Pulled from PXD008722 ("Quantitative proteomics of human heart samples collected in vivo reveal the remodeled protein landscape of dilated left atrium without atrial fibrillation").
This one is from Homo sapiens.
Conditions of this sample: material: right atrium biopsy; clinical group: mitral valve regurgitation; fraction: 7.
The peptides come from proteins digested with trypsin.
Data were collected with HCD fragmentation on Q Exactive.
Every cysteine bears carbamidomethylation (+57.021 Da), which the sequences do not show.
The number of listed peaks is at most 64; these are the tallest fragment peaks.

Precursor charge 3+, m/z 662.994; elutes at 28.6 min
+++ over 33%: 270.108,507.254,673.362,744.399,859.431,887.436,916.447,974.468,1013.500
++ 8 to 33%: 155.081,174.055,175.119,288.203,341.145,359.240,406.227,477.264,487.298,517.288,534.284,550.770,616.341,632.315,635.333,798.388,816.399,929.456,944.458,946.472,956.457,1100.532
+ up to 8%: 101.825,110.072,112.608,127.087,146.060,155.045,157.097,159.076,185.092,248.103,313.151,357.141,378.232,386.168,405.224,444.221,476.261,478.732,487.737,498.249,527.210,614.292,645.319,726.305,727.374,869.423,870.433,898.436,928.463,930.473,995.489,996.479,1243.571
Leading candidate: GW(+3.99)LRDPSASPGDAGEQAIR
Reliability: very likely
Explained intensity: 89%; Bond coverage: 15 of 18; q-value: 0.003; Protein match: Vinculin (VCL, P18206); Position in protein: 282-300; Measured neutral mass: 1985.960 Da; Stretches of unproven order: G1-W2, L3-R4, P6-S7
Peak labels:
- 127.087: int. PG-CO
- 155.081: int. PG
- 157.097: int. PS-CO
- 159.076: int. SA
- 175.119: y1
- 185.092: int. PS
- 248.103: b2
- 270.108: int. PGD
- 288.203: y2
- 313.151: int. ASPG
- 341.145: int. PGDA
- 357.141: int. SPGD
- 359.240: y3
- 386.168: int. AGEQ
- 444.221: b8^2
- 478.732: b9-H2O^2
- 487.298: y4
- 487.737: b9^2
- 498.249: y10-H2O^2
- 507.254: y10^2
- 517.288: b4
- 527.210: int. PGDAGE
- 550.770: y11^2
- 616.341: y5
- 632.315: b5
- 673.362: y6
- 727.374: y7-NH3
- 744.399: y7
- 798.388: b7-H2O
- 816.399: b7
- 859.431: y8
- 869.423: b8-H2O
- 870.433: y17^2
- 887.436: b8
- 898.436: y9-H2O
- 916.447: y9
- 946.472: a9
- 956.457: b9-H2O
- 974.468: b9
- 995.489: y10-H2O
- 996.479: y10-NH3
- 1013.500: y10
- 1100.532: y11
- 1243.571: b12